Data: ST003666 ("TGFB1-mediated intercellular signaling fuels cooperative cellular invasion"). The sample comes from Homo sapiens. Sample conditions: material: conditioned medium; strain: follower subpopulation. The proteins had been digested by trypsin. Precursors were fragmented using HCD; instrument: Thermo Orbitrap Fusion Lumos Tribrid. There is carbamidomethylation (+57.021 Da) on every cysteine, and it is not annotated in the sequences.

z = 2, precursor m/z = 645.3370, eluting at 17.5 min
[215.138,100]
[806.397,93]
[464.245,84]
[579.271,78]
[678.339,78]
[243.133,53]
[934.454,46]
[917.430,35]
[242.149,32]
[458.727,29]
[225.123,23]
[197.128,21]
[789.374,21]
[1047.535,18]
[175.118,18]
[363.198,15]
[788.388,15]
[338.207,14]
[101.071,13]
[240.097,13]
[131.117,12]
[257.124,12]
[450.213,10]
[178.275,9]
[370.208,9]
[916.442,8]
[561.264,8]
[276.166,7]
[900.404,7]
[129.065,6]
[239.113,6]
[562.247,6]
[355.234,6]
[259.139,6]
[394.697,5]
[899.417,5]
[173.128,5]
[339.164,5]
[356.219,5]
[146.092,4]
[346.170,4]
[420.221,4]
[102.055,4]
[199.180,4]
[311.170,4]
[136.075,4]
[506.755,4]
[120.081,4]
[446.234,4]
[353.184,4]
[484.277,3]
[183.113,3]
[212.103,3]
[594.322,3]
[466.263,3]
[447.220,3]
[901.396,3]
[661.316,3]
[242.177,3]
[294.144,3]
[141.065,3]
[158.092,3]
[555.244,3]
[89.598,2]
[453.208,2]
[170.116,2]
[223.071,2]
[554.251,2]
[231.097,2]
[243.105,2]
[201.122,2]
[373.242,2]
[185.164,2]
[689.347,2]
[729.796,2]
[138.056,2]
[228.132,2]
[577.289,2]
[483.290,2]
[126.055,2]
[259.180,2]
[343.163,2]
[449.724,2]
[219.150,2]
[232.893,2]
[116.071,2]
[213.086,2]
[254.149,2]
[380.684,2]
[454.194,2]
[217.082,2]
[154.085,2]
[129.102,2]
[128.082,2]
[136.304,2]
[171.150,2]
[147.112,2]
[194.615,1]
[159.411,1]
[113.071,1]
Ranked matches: {"ELLQQVDTSTR": 0.99}
Calculated mass: 1288.6623 Da | Bond coverage: 9 of 10 | Source protein: Keratin, type II cytoskeletal 1 (KRT1, P04264) | Position in protein: 213-223 | Precursor neutral mass: 1288.659 Da | Order not fixed by the main ion series: E1-L2
Interpreted peaks: 101.071 is immonium Q; 102.055 is a1+; 158.092 is y1-NH3+; 175.118 is y1+; 215.138 is a2+; 217.082 is int(DT); 225.123 is b2-H2O+; 228.132 is int(QV); 242.149 is int(LQ); 243.133 is b2+; 257.124 is int(QQ); 259.139 is y2-NH3+; 276.166 is y2+; 338.207 is b3-H2O+; 346.170 is y3-NH3+; 355.234 is int(LLQ); 356.219 is b3+; 363.198 is y3+; 370.208 is int(LQQ); 394.697 is y7-H2O++; 446.234 is y4-H2O+; 447.220 is y4-NH3+; 458.727 is y8-H2O++; 464.245 is y4+; 466.263 is b4-H2O+; 483.290 is int(LLQQ); 484.277 is b4+; 561.264 is y5-H2O+; 562.247 is y5-NH3+; 579.271 is y5+; 594.322 is b5-H2O+; 661.316 is y6-NH3+; 678.339 is y6+; 788.388 is y7-H2O+; 789.374 is y7-NH3+; 806.397 is y7+; 916.442 is y8-H2O+; 917.430 is y8-NH3+; 934.454 is y8+; 1047.535 is y9+